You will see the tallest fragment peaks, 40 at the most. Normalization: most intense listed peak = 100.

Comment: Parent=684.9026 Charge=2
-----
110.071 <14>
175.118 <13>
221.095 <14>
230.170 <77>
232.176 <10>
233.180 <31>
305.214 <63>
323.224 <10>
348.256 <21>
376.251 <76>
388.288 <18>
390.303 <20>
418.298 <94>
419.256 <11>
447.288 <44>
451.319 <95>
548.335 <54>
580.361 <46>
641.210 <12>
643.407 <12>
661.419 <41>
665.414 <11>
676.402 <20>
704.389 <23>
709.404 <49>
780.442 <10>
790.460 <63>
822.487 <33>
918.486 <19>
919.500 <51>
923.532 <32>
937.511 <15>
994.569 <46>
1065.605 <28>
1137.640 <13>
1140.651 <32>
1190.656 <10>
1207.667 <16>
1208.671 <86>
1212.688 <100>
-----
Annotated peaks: 451.319 (y1 +K(tmtpro)), 665.414 (y3 +VD), 780.442 (y4 +D), 419.256 (b1 +(tmtpro)-N), 704.389 (b4 +GID), 918.486 (b6 +VD), 548.335 (y2-18), 305.214 (whole tag)
Possible sequences:
* (tmtpro)-NGIDVDK(tmtpro) [very likely]
Molecular formula: C47[13C]14H103N11[15N]4O19
Calculated mass: 1367.7906 Da
Explained intensity: 20%
Cleavages seen: 4 of 6
Order not fixed by the main ion series: G2-I3, V5-D6

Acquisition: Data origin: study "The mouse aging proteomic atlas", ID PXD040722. The sample originates from Mus musculus. Conditions of this sample: strain: C57BL/6J; genotype: wild type; mixed in run: ages 6, 15, 24 and 30 months. enzyme=trypsin. MS instrument: Orbitrap Fusion Lumos.